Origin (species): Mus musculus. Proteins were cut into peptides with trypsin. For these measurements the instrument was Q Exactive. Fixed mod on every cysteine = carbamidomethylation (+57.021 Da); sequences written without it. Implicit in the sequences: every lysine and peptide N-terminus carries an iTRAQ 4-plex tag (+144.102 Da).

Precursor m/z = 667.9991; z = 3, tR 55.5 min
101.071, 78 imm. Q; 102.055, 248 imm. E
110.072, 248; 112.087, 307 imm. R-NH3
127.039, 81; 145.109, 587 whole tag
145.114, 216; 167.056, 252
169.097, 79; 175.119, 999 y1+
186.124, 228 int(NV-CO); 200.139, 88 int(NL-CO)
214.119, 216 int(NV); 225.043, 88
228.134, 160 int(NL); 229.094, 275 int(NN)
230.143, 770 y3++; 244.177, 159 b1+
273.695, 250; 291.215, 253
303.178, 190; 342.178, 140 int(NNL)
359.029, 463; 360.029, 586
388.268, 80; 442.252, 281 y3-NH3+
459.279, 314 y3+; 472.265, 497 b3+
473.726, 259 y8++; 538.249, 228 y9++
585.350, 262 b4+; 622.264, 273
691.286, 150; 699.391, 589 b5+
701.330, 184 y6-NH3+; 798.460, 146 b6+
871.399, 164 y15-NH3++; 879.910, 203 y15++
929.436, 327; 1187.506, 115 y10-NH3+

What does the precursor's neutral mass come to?
Take the m/z, subtract 1.00728, multiply what remains by 3, and you get 2000.975 Da.

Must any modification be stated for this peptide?
No, none to report.

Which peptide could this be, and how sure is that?
#1 VNNLNVEENNSGDQRR (99%)

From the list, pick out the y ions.
y1, y3, y8, y9 and y15.

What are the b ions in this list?
b1, b3, b4, b5 and b6.